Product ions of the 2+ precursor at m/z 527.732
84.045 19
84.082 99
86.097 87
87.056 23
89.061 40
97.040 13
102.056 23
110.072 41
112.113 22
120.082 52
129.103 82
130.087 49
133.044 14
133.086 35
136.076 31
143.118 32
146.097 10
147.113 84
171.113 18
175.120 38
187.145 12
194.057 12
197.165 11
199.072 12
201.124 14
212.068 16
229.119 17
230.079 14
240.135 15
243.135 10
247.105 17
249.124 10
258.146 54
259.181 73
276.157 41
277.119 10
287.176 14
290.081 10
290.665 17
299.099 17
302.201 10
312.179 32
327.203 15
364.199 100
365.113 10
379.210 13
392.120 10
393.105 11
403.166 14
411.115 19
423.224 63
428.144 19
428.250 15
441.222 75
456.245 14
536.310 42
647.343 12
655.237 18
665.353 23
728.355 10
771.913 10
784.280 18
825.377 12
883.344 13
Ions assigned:
immonium K-NH3: 84.082
immonium L/I: 86.097
y1: 147.113
y1-H2O: 129.103
y3: 423.224
y2-H2O: 258.146
immonium F: 120.082
y1-NH3: 130.087
y4: 536.310
y2: 276.157
y5: 665.353
immonium E: 102.056
immonium N: 87.056
immonium E-H2O: 84.045
b2-H2O: 212.068
immonium C(cam): 133.044
int(C[Carbamidomethyl]EL): 403.166
b2: 230.079
y5-H2O: 647.343
y6: 825.377
Potential peptides:
1. [Formyl]-SNC[Carbamidomethyl]ELFEK [85%]
2. anything else [15%]
Formula: C44H67N11O17S
Calculated monoisotopic mass: 1053.4437 Da
Cleavages seen: 6 of 7

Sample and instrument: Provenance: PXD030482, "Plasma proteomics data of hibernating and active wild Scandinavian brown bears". Species of origin: Ursus arctos arctos. The sample: material: blood plasma (EDTA); extract: 50K MWCO filter permeate. Digest: trypsin. MS instrument: Q Exactive HF | fragmentation: HCD.